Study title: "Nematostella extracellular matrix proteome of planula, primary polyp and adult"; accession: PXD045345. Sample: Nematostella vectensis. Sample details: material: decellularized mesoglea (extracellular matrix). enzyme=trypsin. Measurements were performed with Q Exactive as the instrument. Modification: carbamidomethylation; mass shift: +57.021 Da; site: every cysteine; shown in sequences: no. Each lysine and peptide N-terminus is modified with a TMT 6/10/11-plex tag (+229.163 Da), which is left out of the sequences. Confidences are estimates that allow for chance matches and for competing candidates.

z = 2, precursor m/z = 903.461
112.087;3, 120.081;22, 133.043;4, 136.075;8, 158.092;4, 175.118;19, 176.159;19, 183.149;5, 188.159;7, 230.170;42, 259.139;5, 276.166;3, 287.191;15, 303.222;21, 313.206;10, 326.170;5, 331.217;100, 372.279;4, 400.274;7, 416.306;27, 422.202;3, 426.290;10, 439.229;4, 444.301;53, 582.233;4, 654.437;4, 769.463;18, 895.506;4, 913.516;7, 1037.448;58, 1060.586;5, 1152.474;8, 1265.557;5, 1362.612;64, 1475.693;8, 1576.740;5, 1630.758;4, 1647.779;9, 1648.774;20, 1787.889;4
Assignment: TIPLDGSFFCYTR (almost certain)
Elemental formula: C80[13C]4H125N18[15N]O23S; Theoretical neutral mass: 1804.9021 Da; Share of listed intensity explained: 83%; Backbone bonds with an ion: 10 of 12; Stretches of unproven order: G6-S7, F9-C10
Fragment matches: b1 (331.217); y11 (1362.612); y8 (1037.448); b2 (444.301); tag ion (230.170); a2 (416.306); Imm-F (120.081); a1 (303.222); y1 (175.118); b5 (769.463); b2-H2O (426.290); y9 (1152.474); y12 (1475.693); Imm-Y (136.075); b7 (913.516); y10 (1265.557); int PLD (326.170); b8 (1060.586); y2-NH3 (259.139); Imm-C(cam) (133.043); b4 (654.437); b7-H2O (895.506); y4-NH3 (582.233); y1-NH3 (158.092); y3 (439.229); y3-NH3 (422.202); Imm-R-NH3 (112.087); y2 (276.166)